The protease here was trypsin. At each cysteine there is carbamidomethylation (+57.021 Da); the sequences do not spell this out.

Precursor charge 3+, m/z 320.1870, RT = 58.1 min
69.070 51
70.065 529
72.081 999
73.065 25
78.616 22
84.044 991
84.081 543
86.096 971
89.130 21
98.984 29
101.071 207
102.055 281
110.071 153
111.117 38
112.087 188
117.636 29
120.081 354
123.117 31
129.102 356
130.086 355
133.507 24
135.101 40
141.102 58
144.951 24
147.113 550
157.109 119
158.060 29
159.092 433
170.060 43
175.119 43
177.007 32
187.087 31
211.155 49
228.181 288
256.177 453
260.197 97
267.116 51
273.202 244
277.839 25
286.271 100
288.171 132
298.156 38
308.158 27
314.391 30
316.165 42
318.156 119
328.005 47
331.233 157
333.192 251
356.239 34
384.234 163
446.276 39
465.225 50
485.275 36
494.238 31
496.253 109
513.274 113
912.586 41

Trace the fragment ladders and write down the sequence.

Precursor m/z = 320.1870, charge = 3+, neutral mass = 957.539 Da.

y series read C-terminus first; origin at water plus a proton (19.018):
y1 147.113: +128.095 = K
y2 333.192: +186.079 = W
y3 446.276: +113.084 = L/I
From: last y ion; to: whole peptide (MH+); difference: 512.27 = unidentified residues

Start at 1.007 (a proton) and follow the b series from the N-terminus:
b2 256.177: +255.170 = maybe R + V; order not shown
b3 384.234: +128.057 = Q
b4 513.274: +129.040 = E
MH+ less water exceeds the last b ion by 427.26, corresponding to unidentified residues

These steps get as far as [gap 255.170]QELWK, leaving the gaps open. L stands for leucine or isoleucine, which have the same mass.

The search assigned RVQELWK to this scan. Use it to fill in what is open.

RV accounts for the 255.170 gap (calc. 255.170).
Whole peptide: calculated 957.540 Da, measured 957.539.

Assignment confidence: 0.98
Peak labels:
y1 147.113
y2 333.192
y3 446.276
b2 256.177
b3 384.234
b4 513.274
y1-18 129.102
y1-17 130.086
y2-17 316.165
b2-17^2 120.081
b4-17 496.253
a2 228.181
a3 356.239
Imm-V 72.081
Imm-E-18 84.044
Imm-K-17 84.081
Imm-L/I 86.096
Imm-Q 101.071
Imm-E 102.055
Imm-R-17 112.087
Imm-W 159.092